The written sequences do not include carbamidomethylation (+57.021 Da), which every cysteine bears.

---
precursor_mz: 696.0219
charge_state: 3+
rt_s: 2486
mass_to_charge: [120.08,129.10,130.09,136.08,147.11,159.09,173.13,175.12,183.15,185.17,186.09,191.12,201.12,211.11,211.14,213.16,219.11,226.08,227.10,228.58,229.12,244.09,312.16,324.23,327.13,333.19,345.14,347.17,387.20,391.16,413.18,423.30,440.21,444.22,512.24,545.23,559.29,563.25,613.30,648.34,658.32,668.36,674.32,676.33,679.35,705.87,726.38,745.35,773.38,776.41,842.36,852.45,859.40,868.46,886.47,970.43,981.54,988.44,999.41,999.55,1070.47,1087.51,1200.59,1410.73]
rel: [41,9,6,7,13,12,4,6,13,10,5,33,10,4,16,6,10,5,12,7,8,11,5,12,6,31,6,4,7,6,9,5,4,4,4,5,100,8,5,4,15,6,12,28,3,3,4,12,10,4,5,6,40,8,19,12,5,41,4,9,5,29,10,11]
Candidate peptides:
  AFQDTLPLLVENADPEWK (99%)
Modifications: none | Theoretical neutral mass: 2085.0419 Da | Cleavages seen: 14 of 17 | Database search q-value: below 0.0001 | From protein: Centrosomal protein of 152 kDa (CEP152, O94986) | Protein positions: 1097-1114 | Protein's organism: Homo sapiens | Neutral mass: 2085.044 Da | Residues the ladder does not order: A1-F2, D4-T5, P15-E16
Explained peaks: Imm-F (120.08) | y1-H2O (129.10) | y1-NH3 (130.09) | y1 (147.11) | Imm-W (159.09) | int. LP-CO (183.15) | int. LV-CO (185.17) | int. NA (186.09) | a2 (191.12) | int. VE-CO (201.12) | int. VE-H2O (211.11) | int. LP (211.14) | int. LV (213.16) | b2 (219.11) | int. PE (227.10) | int. VE (229.12) | int. QD (244.09) | int. LPL (324.23) | int. QDT-H2O (327.13) | y2 (333.19) | int. QDT (345.14) | b3 (347.17) | int. FQD (391.16) | int. PEW (413.18) | int. PLLV (423.30) | y3-H2O (444.22) | b5-H2O (545.23) | y4 (559.29) | b5 (563.25) | y11-H2O^2+ (648.34) | b6-H2O (658.32) | y5 (674.32) | b6 (676.33) | y12^2+ (705.87) | y6 (745.35) | b7 (773.38) | y7-NH3 (842.36) | y7 (859.40) | b8-H2O (868.46) | b8 (886.47) | y8-H2O (970.43) | b9-H2O (981.54) | y8 (988.44) | b9 (999.55) | y9-NH3 (1070.47) | y9 (1087.51) | y10 (1200.59) | y12 (1410.73)

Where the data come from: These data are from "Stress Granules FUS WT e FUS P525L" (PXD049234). In terms of species, the sample is from Homo sapiens. The digest was prepared with trypsin. MS2 spectra: HCD, acquired on Orbitrap Exploris 480.